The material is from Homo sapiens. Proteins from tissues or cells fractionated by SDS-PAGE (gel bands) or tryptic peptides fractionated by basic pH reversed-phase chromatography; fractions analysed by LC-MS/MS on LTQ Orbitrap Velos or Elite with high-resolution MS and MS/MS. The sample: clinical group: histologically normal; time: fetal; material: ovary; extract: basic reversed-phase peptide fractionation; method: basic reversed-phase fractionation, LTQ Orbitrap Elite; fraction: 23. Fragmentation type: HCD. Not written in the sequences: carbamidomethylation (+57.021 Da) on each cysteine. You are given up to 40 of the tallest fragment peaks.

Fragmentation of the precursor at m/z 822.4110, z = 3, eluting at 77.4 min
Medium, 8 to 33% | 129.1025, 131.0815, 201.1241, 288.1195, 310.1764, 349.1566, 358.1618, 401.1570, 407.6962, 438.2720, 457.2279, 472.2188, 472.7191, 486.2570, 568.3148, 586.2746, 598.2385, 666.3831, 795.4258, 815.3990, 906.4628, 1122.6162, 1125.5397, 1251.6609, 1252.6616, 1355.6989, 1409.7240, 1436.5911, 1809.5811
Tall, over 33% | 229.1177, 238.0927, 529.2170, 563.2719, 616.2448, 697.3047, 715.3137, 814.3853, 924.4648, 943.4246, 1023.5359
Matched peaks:
b8	943.4246
b7	814.3853
y8	1023.5359
b6	715.3137
b5	616.2448
y7	924.4648
b6-H2O	697.3047
b2	238.0927
internal VE	229.1177
b10-H2O++	563.2719
b4	529.2170
y1-H2O	129.1025
b3	401.1570
b6++	358.1618
y6	795.4258
y9	1122.6162
y3	438.2720
y12	1409.7240
b5-H2O	598.2385
b10-H2O	1125.5397
internal SAE	288.1195
b8++ isotope	472.7191
b7++	407.6962
b8++	472.2188
internal EVVE	457.2279
y5	666.3831
y10 isotope	1252.6616
internal LS	201.1241
y7-H2O	906.4628
b6-H2O++	349.1566
y2	310.1764
internal EVEK	486.2570
y10	1251.6609
Best candidate: [Carbamyl]-GHYQSVVELSAEVVEEVEKYK
Probability correct: 99%
Chemical formula: C109H169N27O38
Mass error: -0.4 ppm
Explained intensity: 90%
Source protein: CWF19-like protein 1 (CWF19L1, Q69YN2)
Protein positions: 369-389
Taxon: Homo sapiens